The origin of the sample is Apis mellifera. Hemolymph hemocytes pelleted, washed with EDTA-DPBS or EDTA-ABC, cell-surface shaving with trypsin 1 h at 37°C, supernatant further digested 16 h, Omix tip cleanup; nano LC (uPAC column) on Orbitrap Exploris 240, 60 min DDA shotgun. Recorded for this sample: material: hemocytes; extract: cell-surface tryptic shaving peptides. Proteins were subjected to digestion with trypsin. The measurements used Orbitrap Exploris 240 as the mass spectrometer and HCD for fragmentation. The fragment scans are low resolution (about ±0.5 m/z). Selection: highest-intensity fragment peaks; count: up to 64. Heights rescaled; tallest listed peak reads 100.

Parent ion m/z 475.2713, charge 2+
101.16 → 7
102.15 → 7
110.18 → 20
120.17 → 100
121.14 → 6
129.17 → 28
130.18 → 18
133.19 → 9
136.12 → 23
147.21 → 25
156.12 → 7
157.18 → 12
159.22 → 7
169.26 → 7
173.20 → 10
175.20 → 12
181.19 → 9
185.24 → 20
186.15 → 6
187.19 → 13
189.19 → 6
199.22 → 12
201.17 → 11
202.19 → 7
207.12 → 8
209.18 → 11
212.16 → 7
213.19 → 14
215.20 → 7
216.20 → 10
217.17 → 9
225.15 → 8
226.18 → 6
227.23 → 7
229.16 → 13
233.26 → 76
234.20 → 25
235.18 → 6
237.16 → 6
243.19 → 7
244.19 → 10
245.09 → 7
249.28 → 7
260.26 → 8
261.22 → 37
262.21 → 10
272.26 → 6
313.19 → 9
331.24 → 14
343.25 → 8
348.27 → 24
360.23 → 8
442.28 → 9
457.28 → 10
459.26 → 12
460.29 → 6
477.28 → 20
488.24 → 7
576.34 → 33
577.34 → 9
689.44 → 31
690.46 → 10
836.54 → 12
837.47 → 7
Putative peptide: IFIVENSK (confidence 99%)
Mods: none
Theoretical neutral mass: 948.5280 Da
Error: +0.0 ppm
Explained intensity: 52%
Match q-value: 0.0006
Organism: Apis mellifera
Precursor neutral mass: 948.528 Da
Order taken from the database: none
Peak labels:
101.16 → 7 unknown
102.15 → 7 unknown
110.18 → 20 unknown
120.17 → 100 immonium F
121.14 → 6 unknown
129.17 → 28 y1-H2O
130.18 → 18 unknown
133.19 → 9 unknown
136.12 → 23 unknown
147.21 → 25 y1
156.12 → 7 unknown
157.18 → 12 unknown
159.22 → 7 unknown
169.26 → 7 unknown
173.20 → 10 unknown
175.20 → 12 unknown
181.19 → 9 unknown
185.24 → 20 unknown
186.15 → 6 unknown
187.19 → 13 unknown
189.19 → 6 unknown
199.22 → 12 unknown
201.17 → 11 unknown
202.19 → 7 unknown
207.12 → 8 unknown
209.18 → 11 unknown
212.16 → 7 unknown
213.19 → 14 unknown
215.20 → 7 unknown
216.20 → 10 y2-H2O
217.17 → 9 unknown
225.15 → 8 unknown
226.18 → 6 unknown
227.23 → 7 unknown
229.16 → 13 unknown
233.26 → 76 a2
234.20 → 25 y2
235.18 → 6 unknown
237.16 → 6 unknown
243.19 → 7 b2-H2O
244.19 → 10 unknown
245.09 → 7 unknown
249.28 → 7 unknown
260.26 → 8 unknown
261.22 → 37 b2
262.21 → 10 unknown
272.26 → 6 unknown
313.19 → 9 unknown
331.24 → 14 y3-NH3
343.25 → 8 unknown
348.27 → 24 y3
360.23 → 8 unknown
442.28 → 9 unknown
457.28 → 10 unknown
459.26 → 12 y4-H2O
460.29 → 6 unknown
477.28 → 20 y4
488.24 → 7 unknown
576.34 → 33 y5
577.34 → 9 y5 M+1
689.44 → 31 y6
690.46 → 10 y6 M+1
836.54 → 12 y7
837.47 → 7 y7 M+1